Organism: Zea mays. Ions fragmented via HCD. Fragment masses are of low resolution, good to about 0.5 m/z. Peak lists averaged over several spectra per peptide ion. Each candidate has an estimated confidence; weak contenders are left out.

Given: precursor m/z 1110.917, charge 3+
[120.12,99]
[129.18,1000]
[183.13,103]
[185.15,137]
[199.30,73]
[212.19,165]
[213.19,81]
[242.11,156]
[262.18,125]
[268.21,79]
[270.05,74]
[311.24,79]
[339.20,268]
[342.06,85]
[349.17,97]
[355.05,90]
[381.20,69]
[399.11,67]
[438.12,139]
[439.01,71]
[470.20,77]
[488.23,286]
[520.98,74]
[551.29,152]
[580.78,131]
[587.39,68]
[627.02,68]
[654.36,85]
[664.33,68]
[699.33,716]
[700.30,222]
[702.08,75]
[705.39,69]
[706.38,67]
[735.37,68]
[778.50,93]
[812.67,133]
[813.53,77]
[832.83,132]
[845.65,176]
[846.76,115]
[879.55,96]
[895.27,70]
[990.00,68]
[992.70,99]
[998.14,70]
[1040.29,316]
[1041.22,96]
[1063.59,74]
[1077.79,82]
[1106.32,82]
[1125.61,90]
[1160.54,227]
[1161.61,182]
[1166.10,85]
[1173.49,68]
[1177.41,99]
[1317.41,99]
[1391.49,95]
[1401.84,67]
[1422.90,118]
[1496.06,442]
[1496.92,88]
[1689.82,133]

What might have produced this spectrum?
VLKPLGAVTTGSQFLEPDGLFPNHIPNPEDK
Conf.: 99%

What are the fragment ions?
120.12: imm(F) | 129.18: y1-H2O | 185.15: a2 | 262.18: y2 | 470.20: y4-H2O | 488.23: y4 | 551.29: b5 | 580.78: y10(2+) | 627.02: b13(2+) | 654.36: y11(2+) | 699.33: y6 | 700.30: y6 13C | 778.50: b8 | 845.65: y15(2+) | 879.55: b9 | 1040.29: y18(2+) or y29(3+) | 1063.59: y9 | 1125.61: b22-H2O(2+) | 1160.54: y10 | 1161.61: y10 13C | 1496.06: y28(2+) | 1689.82: y15

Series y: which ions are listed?
y2, y4, y6, y9, y10, y11, y15 and y28.

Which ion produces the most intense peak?
m/z 129.18 is y1-H2O: the last residue (K), charge 1+ after loss of water.

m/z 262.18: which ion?
It is y2 at m/z 262.18: the last 2 residues (DK), charge 1+.

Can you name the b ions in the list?
b5, b8, b9 and b13.